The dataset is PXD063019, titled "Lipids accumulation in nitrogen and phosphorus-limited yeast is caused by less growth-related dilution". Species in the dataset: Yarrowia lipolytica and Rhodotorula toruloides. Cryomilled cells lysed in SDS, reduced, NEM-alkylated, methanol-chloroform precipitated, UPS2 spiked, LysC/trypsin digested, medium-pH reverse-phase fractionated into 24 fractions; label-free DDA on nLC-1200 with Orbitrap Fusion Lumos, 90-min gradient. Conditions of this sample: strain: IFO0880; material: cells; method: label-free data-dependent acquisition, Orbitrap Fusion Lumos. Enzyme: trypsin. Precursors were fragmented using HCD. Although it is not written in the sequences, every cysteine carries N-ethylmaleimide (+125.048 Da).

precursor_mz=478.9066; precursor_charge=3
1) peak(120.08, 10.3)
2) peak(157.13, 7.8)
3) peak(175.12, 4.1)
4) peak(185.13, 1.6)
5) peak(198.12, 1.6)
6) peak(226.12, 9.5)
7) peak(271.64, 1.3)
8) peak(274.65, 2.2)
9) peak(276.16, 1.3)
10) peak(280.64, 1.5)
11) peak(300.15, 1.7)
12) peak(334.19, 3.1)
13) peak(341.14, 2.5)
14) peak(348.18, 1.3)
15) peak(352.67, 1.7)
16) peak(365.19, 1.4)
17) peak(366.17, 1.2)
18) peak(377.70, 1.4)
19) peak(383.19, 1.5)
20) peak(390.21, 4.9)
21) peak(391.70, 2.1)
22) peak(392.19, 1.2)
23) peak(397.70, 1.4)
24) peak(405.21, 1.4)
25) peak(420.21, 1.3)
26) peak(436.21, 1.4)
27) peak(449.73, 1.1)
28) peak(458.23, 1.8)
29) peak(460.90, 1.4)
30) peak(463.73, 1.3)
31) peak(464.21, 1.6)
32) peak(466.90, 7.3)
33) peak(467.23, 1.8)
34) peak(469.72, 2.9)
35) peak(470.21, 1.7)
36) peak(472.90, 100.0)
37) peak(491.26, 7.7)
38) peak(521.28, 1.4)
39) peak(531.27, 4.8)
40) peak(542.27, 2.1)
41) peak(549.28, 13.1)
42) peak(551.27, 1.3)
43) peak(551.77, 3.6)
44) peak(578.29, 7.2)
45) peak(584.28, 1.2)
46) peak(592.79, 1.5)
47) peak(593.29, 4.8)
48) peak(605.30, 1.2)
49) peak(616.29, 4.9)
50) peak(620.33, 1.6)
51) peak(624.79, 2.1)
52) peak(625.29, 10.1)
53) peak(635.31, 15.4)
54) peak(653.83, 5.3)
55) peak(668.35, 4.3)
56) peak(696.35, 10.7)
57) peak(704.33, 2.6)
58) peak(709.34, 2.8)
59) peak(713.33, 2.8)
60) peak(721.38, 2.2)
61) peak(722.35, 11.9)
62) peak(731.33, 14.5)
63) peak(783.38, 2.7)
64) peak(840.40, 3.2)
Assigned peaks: 120.08 (immonium F); 175.12 (y1+); 198.12 (a2+); 226.12 (b2+); 274.65 (b5-H2O++); 276.16 (y2+); 280.64 (y5-H2O++); 348.18 (b6-H2O++); 352.67 (y7-H2O++); 365.19 (b3-NH3+); 390.21 (y3+); 391.70 (b7-H2O++); 392.19 (b7-NH3++); 420.21 (b8-H2O++); 463.73 (b9-H2O++); 469.72 (y9-H2O++); 470.21 (y9-NH3++); 472.90 (prec-H2O+++); 491.26 (y4+); 549.28 (b5-NH3+); 578.29 (y5+); 605.30 (y11++); 635.31 (y6+); 653.83 (y12++); 696.35 (b6-NH3+); 704.33 (y7-H2O+); 722.35 (y7+); 783.38 (b7-NH3+); 840.40 (b8-NH3+)
Putative peptide: QPRPSFSGSTNTR
P(correct): 0.99
Error: -2.2 ppm | Explained intensity: 68% | Bonds covered: 9 of 12 | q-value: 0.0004 | Measured neutral mass: 1433.698 Da | Stretches of unproven order: R3-F6